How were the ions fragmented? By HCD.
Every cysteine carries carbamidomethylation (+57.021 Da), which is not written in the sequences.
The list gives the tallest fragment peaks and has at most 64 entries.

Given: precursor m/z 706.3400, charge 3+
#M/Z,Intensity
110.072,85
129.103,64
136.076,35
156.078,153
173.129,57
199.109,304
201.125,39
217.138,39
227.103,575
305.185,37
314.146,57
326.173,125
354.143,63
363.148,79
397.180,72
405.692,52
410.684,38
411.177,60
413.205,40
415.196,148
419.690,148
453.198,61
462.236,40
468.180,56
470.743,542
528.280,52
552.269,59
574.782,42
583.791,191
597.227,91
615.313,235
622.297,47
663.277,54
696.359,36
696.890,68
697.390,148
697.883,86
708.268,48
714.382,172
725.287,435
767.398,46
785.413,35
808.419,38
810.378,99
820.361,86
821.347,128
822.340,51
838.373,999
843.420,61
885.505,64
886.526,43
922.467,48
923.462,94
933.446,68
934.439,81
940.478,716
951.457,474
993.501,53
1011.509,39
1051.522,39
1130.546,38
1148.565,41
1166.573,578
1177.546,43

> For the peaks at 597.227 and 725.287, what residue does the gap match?
For a gap of 128.060, the match is glutamine (Q), with residue mass 128.059.

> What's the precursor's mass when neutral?
2115.998 Da, obtained as 3 × (m/z − 1.00728).

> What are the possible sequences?
TDHNEQLIPEPEVSITSAH
How sure: 90%
Lower-ranked matches: -

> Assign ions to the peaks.
156.08 [y1 +H] | 314.15 [y3 +SA] | 415.20 [y4 +T] | 528.28 [y5 +I] | 615.31 [y6 +S] | 714.38 [y7 +V] | 843.42 [y8 +E] | 940.48 [y9 +P] | 470.74 [y9(2+)] | 1166.57 [y11 +PE] | 583.79 [y11(2+)] | 354.14 [b3 +TDH] | 597.23 [b5 +NE] | 725.29 [b6 +Q] | 363.15 [b6(2+)] | 838.37 [b7 +L] | 419.69 [b7(2+)] | 951.46 [b8 +I] | 1177.55 [b10 +PE] | 397.18 [y4-18] | 922.47 [y9-18] | 1148.57 [y11-18] | 574.78 [y11-18(2+)] | 708.27 [b6-17] | 820.36 [b7-18] | 821.35 [b7-17] | 410.68 [b7-18(2+)] | 411.18 [b7-17(2+)] | 933.45 [b8-18] | 934.44 [b8-17] | 810.38 [a7] | 923.46 [a8] | 173.13 [SI-28 internal] | 199.11 [PE-28 internal] | 201.13 [SI internal] | 227.10 [PE internal] | 326.17 [PEV internal] | 413.21 [PEVS internal] | 453.20 [PEPE internal] | 552.27 [PEPEV internal] | 110.07 [imm(H)]

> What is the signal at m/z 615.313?
At m/z 615.313 the ion is y6, which denotes the last 6 residues (SITSAH), charge 1+.